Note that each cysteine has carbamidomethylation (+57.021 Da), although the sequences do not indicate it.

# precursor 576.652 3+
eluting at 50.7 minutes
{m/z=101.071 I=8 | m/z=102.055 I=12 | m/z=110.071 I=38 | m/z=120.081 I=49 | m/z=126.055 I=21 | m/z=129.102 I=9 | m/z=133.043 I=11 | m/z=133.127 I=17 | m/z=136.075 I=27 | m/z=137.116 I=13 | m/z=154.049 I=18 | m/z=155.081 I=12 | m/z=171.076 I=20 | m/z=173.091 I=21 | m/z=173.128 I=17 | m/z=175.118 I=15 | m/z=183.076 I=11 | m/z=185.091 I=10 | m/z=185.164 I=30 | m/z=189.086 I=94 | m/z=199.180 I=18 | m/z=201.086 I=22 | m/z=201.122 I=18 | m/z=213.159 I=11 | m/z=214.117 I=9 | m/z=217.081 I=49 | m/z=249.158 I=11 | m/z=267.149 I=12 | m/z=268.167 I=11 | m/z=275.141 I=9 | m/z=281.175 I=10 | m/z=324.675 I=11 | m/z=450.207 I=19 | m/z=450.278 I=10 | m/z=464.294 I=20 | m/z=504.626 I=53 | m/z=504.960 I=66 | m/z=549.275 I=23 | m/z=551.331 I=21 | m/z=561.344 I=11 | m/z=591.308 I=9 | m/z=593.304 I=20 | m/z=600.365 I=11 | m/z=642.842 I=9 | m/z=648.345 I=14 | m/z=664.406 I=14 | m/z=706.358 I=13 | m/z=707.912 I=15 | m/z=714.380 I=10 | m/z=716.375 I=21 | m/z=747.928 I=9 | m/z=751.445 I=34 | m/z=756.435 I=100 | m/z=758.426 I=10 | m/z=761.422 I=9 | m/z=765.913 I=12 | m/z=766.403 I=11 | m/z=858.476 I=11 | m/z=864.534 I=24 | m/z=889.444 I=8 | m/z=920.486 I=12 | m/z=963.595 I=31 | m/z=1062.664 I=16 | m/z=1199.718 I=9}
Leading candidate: SEPSQHVVLSLTFKR, 99%
Modified residues: none
Formula: C77H126N22O23
Bond coverage: 11 of 14
Protein: Selenocysteine-specific elongation factor (EEFSEC, P57772)
Location: 569-583
Organism: Homo sapiens
Observed mass: 1726.934 Da
Order not shown by the fragments: S1-E2, S4-Q5, F13-K14
Explained peaks: immonium Q (101.07); immonium E (102.06); immonium H (110.07); immonium F (120.08); int(LS-CO) (173.13); y1 (175.12); int(PS) (185.09); int(VL-CO) (185.16); a2 (189.09); int(LS) (201.12); int(VL) (213.16); b2 (217.08); int(PSQH) (450.21); y3 (450.28); y13 3+ (504.63); y13 3+ 13C (504.96); int(PSQHV) (549.28); y4 (551.33); y10 2+ (600.37); int(PSQHVV) (648.35); y5 (664.41); y12 2+ (707.91); y13-NH3 2+ (747.93); y6 (751.45); y13 2+ (756.44); y7 (864.53); y8 (963.60); y9 (1062.66); y10 (1199.72)

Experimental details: Species sampled: Homo sapiens. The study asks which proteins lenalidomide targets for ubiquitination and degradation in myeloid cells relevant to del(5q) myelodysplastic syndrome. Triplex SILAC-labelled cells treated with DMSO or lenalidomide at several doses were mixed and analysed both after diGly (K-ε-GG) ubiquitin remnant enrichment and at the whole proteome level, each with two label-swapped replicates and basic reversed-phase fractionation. The sample: extract: whole proteome; method: triplex SILAC (light/medium/heavy), basic reversed-phase fractionation, Q Exactive; silac mix: light lenalidomide 1 uM, medium lenalidomide 10 uM, heavy DMSO; fraction: 17. Digested with trypsin. The technique used to fragment the peptides was HCD.